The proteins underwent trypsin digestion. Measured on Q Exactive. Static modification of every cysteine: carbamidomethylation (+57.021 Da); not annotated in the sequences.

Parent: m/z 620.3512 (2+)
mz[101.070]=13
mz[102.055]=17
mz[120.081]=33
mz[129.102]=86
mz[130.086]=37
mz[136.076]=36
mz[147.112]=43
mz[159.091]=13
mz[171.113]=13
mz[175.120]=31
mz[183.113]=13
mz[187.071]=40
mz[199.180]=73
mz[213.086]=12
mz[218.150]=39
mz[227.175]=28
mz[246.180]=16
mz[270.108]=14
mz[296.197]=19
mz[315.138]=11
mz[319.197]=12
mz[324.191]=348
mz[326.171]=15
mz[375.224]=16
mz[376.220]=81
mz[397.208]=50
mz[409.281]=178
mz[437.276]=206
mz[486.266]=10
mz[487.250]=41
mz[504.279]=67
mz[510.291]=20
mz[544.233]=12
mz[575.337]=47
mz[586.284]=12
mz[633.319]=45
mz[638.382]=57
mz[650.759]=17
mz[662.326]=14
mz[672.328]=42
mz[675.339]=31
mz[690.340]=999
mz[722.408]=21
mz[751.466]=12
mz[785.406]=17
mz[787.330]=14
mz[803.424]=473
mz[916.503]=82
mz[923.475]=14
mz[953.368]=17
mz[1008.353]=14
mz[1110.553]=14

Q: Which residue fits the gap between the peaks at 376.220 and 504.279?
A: The difference is 128.059, which corresponds to glutamine (Q), residue mass 128.059.

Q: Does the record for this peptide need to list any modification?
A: Yes. Modification(s): cyclisation to pyroglutamate on the N-terminus.

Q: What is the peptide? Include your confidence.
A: [Gln->pyro-Glu]-QVLLIGEQGTAK
ID confidence: confident, 99%
Also possible: none in contention

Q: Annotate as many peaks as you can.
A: 101.07 -> imm(Q), 102.06 -> imm(E), 129.10 -> y1-18, 130.09 -> y1-17, 147.11 -> y1, 171.11 -> internal IG, 183.11 -> a2, 187.07 -> internal GE, 199.18 -> internal LL-28, 218.15 -> y2, 227.18 -> internal LL, 296.20 -> a3, 319.20 -> y3, 324.19 -> b3, 376.22 -> y4, 409.28 -> a4, 437.28 -> b4, 486.27 -> y5-18, 487.25 -> y5-17, 504.28 -> y5, 633.32 -> y6, 672.33 -> y7-18, 690.34 -> y7, 803.42 -> y8, 916.50 -> y9
Another precursor seems to contribute: KLPDIAIGESNFSLEVK, charge 3, m/z 620.68; its peaks: 246.18 -> y2, 375.22 -> y3, 575.34 -> y5, 638.38 -> b6, 722.41 -> y6, 751.47 -> b7, 923.48 -> y8